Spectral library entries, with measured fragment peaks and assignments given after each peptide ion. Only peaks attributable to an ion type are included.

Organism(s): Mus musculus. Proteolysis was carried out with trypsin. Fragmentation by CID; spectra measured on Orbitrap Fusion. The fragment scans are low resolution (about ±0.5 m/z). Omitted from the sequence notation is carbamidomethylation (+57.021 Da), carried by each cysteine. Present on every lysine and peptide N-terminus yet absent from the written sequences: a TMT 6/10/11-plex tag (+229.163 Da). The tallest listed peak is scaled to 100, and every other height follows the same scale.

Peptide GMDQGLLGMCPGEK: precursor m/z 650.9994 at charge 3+
330.50	44	y4 2+
376.40	47	y1
410.55	52	y5 2+
473.09	23	b7 2+
475.86	15	y6 2+
501.49	53	b8 2+
504.52	25	y7 2+
560.76	16	y8 2+
562.34	15	y3
567.18	100	b9 2+
641.36	24	y4-H2O
645.01	15	precursor-H2O 3+
659.43	94	y4
660.39	35	y4 M+1
724.15	54	b12 2+
788.34	13	b13 2+
819.38	25	y5
831.61	25	b6
944.45	28	b7
1001.44	18	b8
1132.42	17	b9
1292.42	17	b10
How sure: 99%

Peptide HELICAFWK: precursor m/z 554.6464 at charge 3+
355.67	11	y3 2+
362.15	8	b4 2+
376.44	46	y1
377.49	9	y1 M+1
442.22	31	b5 2+
477.73	100	b6 2+
527.36	3	y6 2+
545.33	3	y2-NH3
562.44	59	y2
563.44	19	y2 M+1
609.42	5	b3
644.33	48	b8 2+
709.46	17	y3
710.44	8	y3 M+1
722.45	10	b4
723.53	5	b4 M+1
780.46	7	y4
781.50	4	y4 M+1
How sure: 99%